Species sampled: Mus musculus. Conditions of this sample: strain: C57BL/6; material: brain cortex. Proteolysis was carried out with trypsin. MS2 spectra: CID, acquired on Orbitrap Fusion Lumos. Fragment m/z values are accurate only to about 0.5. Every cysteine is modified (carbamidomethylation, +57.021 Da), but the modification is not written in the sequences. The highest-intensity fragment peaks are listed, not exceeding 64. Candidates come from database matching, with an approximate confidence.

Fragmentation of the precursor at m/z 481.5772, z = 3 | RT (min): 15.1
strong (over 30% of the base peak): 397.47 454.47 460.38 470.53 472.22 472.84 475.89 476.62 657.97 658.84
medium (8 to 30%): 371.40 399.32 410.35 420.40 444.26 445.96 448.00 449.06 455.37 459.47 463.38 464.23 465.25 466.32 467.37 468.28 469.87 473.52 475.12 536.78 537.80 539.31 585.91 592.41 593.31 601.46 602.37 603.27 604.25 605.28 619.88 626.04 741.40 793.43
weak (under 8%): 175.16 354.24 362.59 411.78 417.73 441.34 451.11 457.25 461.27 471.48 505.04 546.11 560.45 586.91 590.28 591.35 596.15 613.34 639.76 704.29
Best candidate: KLEGGQQVGM[Oxidation]HSR (confidence 99%)
Modified residues: oxidation on M10 | Precursor mass error: +0.1 ppm | Share of listed intensity explained: 27% | Protein match: Serine/threonine-protein kinase Nek9 (Nek9, Q8K1R7) | Residues: 938-950 | Species: Mus musculus | Measured neutral mass: 1441.710 Da
Identified fragments:
175.16,y_1
399.32,y_3
546.11,y_4
603.27,y_5
536.78,y_10++
601.46,y_11++
657.97,y_12++
613.34,b_6
741.40,b_7
354.24,b_3-NH3
468.28,b_5-NH3
411.78,b_8-H2O++
626.04,b_12-H2O++
457.25,a_5
371.40,b_7++ or b_3
475.89,precursor-H2O+++
604.25,y_5 isotope